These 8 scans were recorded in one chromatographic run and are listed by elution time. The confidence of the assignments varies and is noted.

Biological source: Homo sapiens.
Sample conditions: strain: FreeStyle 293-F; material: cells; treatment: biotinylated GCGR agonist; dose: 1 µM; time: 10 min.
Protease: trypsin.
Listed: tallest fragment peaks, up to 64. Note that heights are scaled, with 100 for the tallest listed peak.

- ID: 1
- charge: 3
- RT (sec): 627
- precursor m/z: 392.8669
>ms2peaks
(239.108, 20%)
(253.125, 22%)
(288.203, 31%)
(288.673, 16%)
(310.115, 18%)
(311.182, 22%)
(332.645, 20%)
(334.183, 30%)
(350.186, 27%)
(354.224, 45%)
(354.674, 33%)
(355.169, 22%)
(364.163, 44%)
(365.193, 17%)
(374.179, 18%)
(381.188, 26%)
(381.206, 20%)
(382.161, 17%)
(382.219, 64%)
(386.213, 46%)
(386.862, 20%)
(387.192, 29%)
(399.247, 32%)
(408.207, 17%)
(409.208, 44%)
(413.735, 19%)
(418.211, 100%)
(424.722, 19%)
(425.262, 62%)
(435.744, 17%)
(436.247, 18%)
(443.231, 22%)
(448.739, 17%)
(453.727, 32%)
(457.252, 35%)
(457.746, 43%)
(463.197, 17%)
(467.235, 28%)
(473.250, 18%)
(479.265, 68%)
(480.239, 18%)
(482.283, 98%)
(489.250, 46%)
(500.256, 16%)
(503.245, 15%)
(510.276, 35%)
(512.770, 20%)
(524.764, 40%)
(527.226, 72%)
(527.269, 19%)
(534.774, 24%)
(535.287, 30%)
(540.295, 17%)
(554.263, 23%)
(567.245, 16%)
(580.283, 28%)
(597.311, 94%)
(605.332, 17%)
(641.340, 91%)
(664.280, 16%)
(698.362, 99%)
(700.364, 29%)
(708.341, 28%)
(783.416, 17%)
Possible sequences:
#1 QAAAHTDH[+57.0215]LR (60%)
#2 QAAAHTD[+57.0215]HLR (10%)
The doubt is over which residue is modified.
Assigned peaks (first sequence): 288.203 = y2 +LR; 482.283 = y3 +H[+57.0215]; 597.311 = y4 +D; 698.362 = y5 +T; 418.211 = y6^2 +H; 453.727 = y7^2 +A; 489.250 = y8^2 +A; 524.764 = y9^2 +A; 580.283 = b6; 409.208 = y6-H2O^2; 480.239 = y8-H2O^2; 386.862 = precursor-H2O^3; 387.192 = precursor-NH3^3; 381.188 = int(AAHT)

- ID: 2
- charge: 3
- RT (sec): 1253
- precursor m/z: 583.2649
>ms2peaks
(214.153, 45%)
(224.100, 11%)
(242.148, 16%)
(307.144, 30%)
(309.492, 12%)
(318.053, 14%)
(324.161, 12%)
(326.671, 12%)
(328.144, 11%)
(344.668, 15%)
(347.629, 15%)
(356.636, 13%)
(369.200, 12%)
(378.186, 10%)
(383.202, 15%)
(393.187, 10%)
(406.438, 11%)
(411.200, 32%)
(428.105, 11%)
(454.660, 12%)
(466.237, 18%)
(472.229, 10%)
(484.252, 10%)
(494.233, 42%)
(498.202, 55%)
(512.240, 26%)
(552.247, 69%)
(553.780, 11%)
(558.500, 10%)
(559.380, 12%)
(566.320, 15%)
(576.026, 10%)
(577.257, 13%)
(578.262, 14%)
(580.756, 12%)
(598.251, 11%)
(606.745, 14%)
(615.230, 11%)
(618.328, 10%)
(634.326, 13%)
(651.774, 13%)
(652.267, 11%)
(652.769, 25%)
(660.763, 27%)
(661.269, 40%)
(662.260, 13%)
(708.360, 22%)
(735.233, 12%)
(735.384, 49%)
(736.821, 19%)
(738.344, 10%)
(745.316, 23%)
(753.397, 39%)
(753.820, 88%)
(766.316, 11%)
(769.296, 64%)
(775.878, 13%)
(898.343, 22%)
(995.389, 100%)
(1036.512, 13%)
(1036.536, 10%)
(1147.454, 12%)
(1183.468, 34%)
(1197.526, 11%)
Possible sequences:
#1 [+57.0215]-AISVHSTPEGC[+57.0215]SSAC[+57.0215]K (50%)
Assigned peaks: 307.144 = y2 +C[+57.0215]K; 378.186 = y3 +A; 552.247 = y5 +SS; 356.636 = y6^2 +C[+57.0215]; 769.296 = y7 +G; 898.343 = y8 +E; 995.389 = y9 +P; 498.202 = y9^2; 1183.468 = y11 +ST; 660.763 = y12^2 +H; 753.820 = y14^2 +SV; 242.148 = b2 +[+57.0215]-AI; 326.671 = b6^2; 753.397 = b7 +T; 1036.512 = b10 +PEG; 347.629 = y6-H2O^2; 651.774 = y12-H2O^2; 652.267 = y12-NH3^2; 745.316 = y14-NH3^2; 634.326 = b6-H2O; 735.384 = b7-H2O; 214.153 = a2; 577.257 = precursor-H2O^3; 411.200 = int(SVHS); 661.269 = y12^2 13C

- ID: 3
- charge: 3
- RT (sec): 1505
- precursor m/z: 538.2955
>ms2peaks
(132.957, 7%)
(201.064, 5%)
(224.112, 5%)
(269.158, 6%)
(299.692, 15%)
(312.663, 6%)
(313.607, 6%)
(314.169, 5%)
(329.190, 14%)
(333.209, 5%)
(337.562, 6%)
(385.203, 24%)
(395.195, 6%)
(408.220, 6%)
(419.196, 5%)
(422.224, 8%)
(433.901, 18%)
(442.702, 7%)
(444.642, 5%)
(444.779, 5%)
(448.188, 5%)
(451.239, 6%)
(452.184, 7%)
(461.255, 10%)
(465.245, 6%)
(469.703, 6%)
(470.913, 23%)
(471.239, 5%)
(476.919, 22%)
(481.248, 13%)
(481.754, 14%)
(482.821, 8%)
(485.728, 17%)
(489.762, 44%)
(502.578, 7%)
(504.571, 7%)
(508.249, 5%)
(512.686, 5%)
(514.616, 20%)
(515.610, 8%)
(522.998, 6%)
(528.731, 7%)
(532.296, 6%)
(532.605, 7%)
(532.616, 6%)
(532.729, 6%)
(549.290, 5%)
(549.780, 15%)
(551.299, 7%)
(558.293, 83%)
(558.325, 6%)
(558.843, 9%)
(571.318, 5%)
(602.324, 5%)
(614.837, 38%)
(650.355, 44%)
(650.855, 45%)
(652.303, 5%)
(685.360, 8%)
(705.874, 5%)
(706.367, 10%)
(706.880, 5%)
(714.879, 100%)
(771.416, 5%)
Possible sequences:
#1 AIEALHGH[+57.0215]ELRPGR (60%)
#2 AIEALHGHE[+57.0215]LRPGR (10%)
The doubt is over which residue is modified.
Assigned peaks (first sequence): 329.190 = y3 +PGR; 299.692 = y5^2 +LR; 461.255 = y7^2 +H[+57.0215]E; 489.762 = y8^2 +G; 558.293 = y9^2 +H; 614.837 = y10^2 +L; 650.355 = y11^2 +A; 433.901 = y11^3; 714.879 = y12^2 +E; 476.919 = y12^3; 771.416 = y13^2 +I; 514.616 = y13^3; 314.169 = b3 +AIE; 385.203 = b4 +A; 508.249 = b9^2; 481.248 = y8-NH3^2; 549.290 = y9-H2O^2; 549.780 = y9-NH3^2; 705.874 = y12-H2O^2; 706.367 = y12-NH3^2; 532.296 = precursor-H2O^3; 532.616 = precursor-NH3^3; 481.754 = y8-NH3^2 13C; 650.855 = y11^2 13C

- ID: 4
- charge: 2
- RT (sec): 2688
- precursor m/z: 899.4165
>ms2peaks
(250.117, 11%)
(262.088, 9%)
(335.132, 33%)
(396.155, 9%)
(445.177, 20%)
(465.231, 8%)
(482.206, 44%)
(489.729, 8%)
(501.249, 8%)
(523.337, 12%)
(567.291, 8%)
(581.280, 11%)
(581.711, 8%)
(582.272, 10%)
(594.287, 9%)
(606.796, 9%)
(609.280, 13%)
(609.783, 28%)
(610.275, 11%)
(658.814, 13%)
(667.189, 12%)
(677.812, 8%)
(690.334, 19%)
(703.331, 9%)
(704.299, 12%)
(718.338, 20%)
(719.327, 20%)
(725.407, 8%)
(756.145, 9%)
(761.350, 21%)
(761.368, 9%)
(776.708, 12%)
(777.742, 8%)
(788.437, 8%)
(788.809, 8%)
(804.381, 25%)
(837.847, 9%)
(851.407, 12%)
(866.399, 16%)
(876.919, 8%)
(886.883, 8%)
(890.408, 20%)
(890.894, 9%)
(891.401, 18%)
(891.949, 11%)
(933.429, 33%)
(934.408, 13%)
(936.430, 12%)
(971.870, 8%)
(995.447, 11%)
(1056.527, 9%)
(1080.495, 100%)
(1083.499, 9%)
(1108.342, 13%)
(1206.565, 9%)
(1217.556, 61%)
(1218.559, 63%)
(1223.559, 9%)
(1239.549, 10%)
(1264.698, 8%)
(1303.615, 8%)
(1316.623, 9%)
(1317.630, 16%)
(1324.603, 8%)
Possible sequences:
#1 [+57.0215]-GYGFVHFETQEAAER (75%)
Assigned peaks: 703.331 = y6; 804.381 = y7 +T; 933.429 = y8 +E; 1080.495 = y9 +F; 1217.556 = y10 +H; 609.280 = y10^2; 1316.623 = y11 +V; 658.814 = y11^2; 335.132 = b3 +[+57.0215]-GYG; 482.206 = b4 +F; 581.280 = b5 +V; 718.338 = b6 +H; 1223.559 = b10; 250.117 = a2; 690.334 = a6; 890.408 = precursor-H2O^2; 890.894 = precursor-NH3^2; 891.401 = precursor-NH3^2 13C; 1218.559 = y10 13C

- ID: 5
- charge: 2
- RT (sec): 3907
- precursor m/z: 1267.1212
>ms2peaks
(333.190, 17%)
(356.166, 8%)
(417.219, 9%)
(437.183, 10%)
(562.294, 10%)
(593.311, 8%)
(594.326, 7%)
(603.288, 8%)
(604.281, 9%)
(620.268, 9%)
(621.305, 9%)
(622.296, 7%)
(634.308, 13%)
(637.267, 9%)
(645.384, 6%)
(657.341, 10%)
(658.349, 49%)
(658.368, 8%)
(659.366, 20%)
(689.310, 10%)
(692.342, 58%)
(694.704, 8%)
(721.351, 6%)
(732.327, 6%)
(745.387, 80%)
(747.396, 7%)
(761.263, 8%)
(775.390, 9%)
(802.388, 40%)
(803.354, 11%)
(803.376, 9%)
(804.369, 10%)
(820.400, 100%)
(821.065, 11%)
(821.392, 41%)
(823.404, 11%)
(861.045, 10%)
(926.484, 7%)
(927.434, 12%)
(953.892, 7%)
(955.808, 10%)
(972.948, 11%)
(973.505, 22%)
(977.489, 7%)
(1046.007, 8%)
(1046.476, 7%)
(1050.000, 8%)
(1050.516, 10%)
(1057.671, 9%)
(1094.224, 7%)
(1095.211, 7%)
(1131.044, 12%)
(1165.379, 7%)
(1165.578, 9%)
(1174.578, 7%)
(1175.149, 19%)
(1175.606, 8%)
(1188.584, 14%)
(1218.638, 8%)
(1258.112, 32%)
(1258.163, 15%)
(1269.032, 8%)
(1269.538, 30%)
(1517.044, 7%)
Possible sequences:
#1 LASYWAQPQDALSQEVSPEVWK picked at isotope +1 (85%)
Backbone bonds with an ion: 10 of 21
Taxon: Homo sapiens
Assigned peaks: 333.190 = y2 +WK; 658.349 = y5 +PEV; 745.387 = y6 +S; 973.505 = y8 +EV; 1188.584 = y10 +SQ; 1131.044 = y19^2; 1174.578 = y20^2 +S; 621.305 = b5; 692.342 = b6 +A; 820.400 = b7 +Q; 1165.578 = y20-H2O^2; 417.219 = b4-H2O; 603.288 = b5-H2O; 802.388 = b7-H2O; 803.376 = b7-NH3; 593.311 = a5; 1258.112 = precursor-NH3^2; 437.183 = int(SYW)

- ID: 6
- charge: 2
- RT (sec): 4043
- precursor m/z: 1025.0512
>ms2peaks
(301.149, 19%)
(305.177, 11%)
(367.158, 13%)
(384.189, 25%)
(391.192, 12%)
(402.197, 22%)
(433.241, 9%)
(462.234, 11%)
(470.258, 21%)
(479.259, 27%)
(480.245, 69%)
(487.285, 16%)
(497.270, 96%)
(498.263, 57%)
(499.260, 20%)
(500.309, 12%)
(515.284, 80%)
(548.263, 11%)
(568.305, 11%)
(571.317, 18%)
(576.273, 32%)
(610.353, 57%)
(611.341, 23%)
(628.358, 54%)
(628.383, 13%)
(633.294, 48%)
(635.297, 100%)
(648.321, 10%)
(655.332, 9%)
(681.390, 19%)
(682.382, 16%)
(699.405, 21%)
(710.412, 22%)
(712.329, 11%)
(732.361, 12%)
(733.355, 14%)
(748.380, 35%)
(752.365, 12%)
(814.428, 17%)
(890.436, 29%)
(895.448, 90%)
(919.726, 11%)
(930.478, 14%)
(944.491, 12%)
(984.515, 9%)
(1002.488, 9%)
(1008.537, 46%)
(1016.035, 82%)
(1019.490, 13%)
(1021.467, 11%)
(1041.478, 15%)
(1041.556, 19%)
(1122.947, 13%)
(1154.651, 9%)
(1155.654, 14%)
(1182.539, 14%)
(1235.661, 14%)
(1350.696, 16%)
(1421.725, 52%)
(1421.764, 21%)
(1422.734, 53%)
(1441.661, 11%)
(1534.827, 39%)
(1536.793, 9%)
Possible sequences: no confident match

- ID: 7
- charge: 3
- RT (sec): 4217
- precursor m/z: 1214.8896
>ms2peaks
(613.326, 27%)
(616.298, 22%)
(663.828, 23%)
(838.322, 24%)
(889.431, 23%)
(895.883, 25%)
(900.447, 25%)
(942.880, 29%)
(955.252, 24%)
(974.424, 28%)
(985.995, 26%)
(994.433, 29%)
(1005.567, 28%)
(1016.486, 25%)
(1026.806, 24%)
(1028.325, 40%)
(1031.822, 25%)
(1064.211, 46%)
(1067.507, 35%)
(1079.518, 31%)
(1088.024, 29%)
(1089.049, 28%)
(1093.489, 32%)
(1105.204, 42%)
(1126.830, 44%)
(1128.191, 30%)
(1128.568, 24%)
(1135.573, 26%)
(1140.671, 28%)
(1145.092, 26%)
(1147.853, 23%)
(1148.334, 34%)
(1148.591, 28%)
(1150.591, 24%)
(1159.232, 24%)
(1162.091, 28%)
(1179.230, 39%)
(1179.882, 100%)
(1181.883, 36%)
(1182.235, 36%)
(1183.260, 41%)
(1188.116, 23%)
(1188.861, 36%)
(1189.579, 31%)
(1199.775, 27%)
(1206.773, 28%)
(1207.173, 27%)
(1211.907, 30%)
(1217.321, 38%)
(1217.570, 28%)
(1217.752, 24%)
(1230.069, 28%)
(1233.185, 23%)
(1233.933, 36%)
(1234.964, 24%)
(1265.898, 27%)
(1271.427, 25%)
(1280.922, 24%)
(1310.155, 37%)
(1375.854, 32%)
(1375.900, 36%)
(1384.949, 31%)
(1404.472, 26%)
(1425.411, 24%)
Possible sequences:
#1 [+57.0215]-HDSEQDNSDNNTIFVQGLGENVTIESVADYFK (40%)
Assigned peaks: 942.880 = b16-NH3^2

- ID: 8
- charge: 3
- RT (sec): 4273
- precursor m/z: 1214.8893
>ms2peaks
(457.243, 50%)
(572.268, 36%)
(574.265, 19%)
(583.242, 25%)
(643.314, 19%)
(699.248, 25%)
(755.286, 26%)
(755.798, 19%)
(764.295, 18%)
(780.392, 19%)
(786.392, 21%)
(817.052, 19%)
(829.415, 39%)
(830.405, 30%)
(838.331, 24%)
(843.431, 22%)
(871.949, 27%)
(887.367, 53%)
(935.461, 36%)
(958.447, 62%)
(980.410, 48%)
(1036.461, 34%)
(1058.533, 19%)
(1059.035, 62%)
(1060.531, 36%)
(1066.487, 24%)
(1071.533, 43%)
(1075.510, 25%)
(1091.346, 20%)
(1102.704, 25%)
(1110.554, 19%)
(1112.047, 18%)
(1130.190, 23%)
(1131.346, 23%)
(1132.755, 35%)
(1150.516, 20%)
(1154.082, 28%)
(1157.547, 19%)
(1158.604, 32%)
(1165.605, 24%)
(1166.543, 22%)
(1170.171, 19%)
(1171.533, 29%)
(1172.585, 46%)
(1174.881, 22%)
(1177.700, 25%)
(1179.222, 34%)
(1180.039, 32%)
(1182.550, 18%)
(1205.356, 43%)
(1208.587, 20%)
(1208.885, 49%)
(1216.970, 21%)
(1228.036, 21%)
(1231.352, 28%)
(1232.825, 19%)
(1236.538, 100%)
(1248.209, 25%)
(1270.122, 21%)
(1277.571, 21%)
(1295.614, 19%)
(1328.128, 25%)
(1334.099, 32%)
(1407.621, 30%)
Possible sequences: no reliable match